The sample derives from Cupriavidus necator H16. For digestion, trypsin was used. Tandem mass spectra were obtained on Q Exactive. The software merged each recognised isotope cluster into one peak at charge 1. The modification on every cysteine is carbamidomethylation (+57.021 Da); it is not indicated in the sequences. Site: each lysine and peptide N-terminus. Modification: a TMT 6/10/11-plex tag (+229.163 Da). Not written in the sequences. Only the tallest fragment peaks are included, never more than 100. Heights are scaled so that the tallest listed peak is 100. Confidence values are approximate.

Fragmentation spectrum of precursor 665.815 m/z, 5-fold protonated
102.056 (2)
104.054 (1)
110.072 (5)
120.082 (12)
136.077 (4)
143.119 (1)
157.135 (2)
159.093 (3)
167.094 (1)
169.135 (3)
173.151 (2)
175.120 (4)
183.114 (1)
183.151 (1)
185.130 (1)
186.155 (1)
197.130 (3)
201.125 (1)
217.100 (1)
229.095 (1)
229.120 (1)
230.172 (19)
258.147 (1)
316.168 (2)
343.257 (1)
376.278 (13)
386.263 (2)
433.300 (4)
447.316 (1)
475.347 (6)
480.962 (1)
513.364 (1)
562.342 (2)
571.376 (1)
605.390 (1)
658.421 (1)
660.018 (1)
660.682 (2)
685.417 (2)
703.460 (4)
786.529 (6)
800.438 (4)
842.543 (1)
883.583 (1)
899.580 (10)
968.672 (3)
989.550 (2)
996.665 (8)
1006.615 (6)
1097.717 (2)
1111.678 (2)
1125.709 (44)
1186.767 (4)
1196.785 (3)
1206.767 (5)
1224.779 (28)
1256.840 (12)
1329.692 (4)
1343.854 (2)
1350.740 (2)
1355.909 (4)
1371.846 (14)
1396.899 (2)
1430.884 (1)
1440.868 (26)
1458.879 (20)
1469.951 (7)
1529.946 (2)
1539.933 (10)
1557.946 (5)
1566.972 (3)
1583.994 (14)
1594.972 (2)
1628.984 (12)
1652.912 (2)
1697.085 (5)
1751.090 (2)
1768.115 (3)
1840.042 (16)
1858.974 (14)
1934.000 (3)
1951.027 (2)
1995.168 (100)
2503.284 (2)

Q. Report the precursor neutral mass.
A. 3324.039 Da, the result of (m/z minus 1.00728) times 5.

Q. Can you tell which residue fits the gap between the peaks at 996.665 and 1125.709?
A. The gap amounts to 129.044; the matching residue is glutamate (E) at residue mass 129.043.

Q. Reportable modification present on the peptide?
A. No modifications to list.

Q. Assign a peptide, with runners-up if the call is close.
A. AGKAPIEVFSVAINNVKPVVEVK [99%]

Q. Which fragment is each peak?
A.
m/z 1125.709: b7
m/z 1224.779: b8
m/z 1440.868: b10-H2O
m/z 1458.879: b10
m/z 230.172: whole tag
m/z 1583.994: y10
m/z 1371.846: b9
m/z 376.278: y1
m/z 120.082: imm F
m/z 1256.840: y7
m/z 1628.984: b12
m/z 899.580: y6
m/z 1539.933: b11-H2O
m/z 996.665: b6
m/z 1469.951: y9
m/z 786.529: b4
m/z 475.347: y2
m/z 1557.946: b11
m/z 1206.767: b8-H2O
m/z 1697.085: y11
m/z 703.460: y4
m/z 1355.909: y8
m/z 1768.115: y12
m/z 169.135: internal PV-CO
m/z 968.672: a6
m/z 1196.785: a8
m/z 197.130: internal PV
m/z 1566.972: y10-NH3
m/z 1097.717: a7
m/z 1751.090: y12-NH3
m/z 157.135: internal AI-CO
m/z 102.056: imm E
m/z 1343.854: a9
m/z 1529.946: a11
m/z 1430.884: a10
m/z 571.376: internal NVK
m/z 229.120: internal EV
m/z 201.125: internal EV-CO
m/z 883.583: b5
m/z 229.095: internal NN
m/z 258.147: internal SVA
m/z 185.130: internal AI

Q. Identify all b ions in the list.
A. b4, b5, b6, b7, b8, b9, b10, b11 and b12.

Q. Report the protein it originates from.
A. Small ribosomal subunit protein uS7 (rpsG, Q0K610), residues 54 to 76.

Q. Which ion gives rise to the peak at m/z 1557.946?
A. Assignment for m/z 1557.946: b11, i.e. the first 11 residues (AGKAPIEVFSV), charge 1+.

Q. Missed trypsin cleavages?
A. The peptide has 1, after K3.